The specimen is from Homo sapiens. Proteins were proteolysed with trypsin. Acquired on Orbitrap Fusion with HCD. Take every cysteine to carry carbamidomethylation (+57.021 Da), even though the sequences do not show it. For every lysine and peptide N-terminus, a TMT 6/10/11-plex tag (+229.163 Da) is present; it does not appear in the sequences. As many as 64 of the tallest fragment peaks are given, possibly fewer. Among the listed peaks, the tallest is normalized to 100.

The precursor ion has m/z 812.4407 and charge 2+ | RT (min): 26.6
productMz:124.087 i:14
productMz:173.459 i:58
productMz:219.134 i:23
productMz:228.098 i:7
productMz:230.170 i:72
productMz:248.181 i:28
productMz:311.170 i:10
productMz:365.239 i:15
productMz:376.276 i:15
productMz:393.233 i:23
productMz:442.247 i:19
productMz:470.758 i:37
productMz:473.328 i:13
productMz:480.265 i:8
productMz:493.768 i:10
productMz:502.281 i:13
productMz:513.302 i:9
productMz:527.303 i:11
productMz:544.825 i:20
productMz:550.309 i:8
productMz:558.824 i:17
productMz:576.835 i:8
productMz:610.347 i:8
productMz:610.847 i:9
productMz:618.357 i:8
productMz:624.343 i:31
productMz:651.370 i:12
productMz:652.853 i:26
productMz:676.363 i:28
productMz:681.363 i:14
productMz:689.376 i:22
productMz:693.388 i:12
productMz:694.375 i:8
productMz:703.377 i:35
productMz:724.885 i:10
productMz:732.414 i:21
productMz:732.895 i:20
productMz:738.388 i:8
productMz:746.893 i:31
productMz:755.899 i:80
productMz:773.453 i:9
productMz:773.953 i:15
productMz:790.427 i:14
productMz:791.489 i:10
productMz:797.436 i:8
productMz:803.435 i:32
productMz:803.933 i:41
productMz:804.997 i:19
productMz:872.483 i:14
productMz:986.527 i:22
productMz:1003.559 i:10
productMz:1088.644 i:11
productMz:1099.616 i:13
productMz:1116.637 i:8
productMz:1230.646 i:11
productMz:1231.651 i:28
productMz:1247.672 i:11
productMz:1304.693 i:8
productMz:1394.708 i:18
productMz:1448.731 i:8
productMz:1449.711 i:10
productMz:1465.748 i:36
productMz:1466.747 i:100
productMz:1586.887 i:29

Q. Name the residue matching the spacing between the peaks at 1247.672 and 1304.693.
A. The two peaks differ by 57.021; this matches glycine (G), residue mass 57.021.

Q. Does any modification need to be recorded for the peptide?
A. Negative.

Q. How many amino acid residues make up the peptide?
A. 13 residues in total.

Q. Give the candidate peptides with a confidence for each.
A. YSGRPVNLMGTSL (confidence 0.99)

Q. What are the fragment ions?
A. 219.134: y2; 230.170: whole tag; 311.170: int PVN; 365.239: a1; 393.233: b1; 480.265: b2; 493.768: b7-NH3 2+; 502.281: b7 2+; 550.309: b8-NH3 2+; 558.824: b8 2+; 624.343: b9 2+; 652.853: b10 2+; 676.363: b4-NH3; 693.388: b4; 694.375: b11-H2O 2+; 703.377: b11 2+; 738.388: b12-NH3 2+; 746.893: b12 2+; 803.435: precursor-H2O 2+; 803.933: precursor-NH3 2+; 872.483: b6-NH3; 986.527: b7-NH3; 1003.559: b7; 1088.644: a8; 1099.616: b8-NH3; 1116.637: b8; 1230.646: b9-NH3; 1231.651: y12; 1247.672: b9; 1304.693: b10

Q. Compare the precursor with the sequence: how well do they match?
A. Calculated m/z: 812.4399; error: +0.9 ppm.

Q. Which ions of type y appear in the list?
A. y2 and y12.